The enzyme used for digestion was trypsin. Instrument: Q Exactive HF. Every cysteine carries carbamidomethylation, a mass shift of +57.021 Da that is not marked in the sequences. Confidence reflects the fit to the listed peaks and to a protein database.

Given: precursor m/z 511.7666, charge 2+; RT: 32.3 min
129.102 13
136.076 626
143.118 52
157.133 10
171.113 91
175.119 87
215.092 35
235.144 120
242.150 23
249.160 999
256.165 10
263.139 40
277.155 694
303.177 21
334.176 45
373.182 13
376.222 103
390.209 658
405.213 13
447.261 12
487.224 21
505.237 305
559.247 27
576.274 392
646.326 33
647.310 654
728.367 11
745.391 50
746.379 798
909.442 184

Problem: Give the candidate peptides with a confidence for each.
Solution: IYVAAN[Deamidated]SGAR
Estimated confidence: high

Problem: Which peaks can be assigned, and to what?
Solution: imm(Y) at 136.076 | int. VA-CO at 143.118 | int. VA at 171.113 | y1 at 175.119 | int. YV-CO at 235.144 | int. VAA at 242.150 | a2 at 249.160 | int. YV at 263.139 | b2 at 277.155 | y3 at 303.177 | int. YVA at 334.176 | y4-NH3 at 373.182 | b3 at 376.222 | y4 at 390.209 | int. YVAA at 405.213 | b4 at 447.261 | y5-H2O at 487.224 | y5 at 505.237 | y6-NH3 at 559.247 | y6 at 576.274 | y7 at 647.310 | y8-H2O at 728.367 | y8 at 746.379 | y9 at 909.442

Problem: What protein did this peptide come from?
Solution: Acetyl-CoA carboxylase 1 (Acaca, Q5SWU9), residues 1713 to 1722.

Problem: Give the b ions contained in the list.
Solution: b2, b3 and b4.

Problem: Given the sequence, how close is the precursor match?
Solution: Theory gives m/z 511.7669; the error is then -0.6 ppm.

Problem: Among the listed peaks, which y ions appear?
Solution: y1, y3, y4, y5, y6, y7, y8 and y9.